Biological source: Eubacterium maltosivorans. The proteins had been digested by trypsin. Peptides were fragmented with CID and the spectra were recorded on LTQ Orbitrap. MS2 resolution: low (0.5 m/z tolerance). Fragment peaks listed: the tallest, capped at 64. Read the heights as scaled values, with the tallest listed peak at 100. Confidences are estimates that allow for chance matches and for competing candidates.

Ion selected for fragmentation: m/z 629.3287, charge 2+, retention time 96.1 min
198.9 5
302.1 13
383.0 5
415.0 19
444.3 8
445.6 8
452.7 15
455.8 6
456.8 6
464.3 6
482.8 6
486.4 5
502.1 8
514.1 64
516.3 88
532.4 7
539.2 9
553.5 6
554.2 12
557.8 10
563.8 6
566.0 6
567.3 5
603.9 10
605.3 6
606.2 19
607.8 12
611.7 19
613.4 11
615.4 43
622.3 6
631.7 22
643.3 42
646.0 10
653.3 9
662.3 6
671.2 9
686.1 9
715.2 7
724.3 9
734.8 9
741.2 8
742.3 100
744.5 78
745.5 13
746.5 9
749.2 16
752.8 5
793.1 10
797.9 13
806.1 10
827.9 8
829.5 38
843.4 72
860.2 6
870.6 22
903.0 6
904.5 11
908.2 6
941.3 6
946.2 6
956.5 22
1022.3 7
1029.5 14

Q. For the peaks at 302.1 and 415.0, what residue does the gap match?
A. The gap equals 112.9 and corresponds to leucine or isoleucine (L/I), which has a residue mass of 113.1.

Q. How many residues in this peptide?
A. Residue count: 11.

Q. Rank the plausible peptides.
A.
1. DGEIVEVPMLR - 99%

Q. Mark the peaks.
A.
y(4)	516.3
y(5)	615.4
y(6)	744.5
y(7)	843.4
y(8)	956.5
b(3)	302.1
b(4)	415.0
b(5)	514.1
b(6)	643.3
b(7)	742.3
b(7)-H2O	724.3
y(6) iso1	745.5

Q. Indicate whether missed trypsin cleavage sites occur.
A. Missed sites: 0.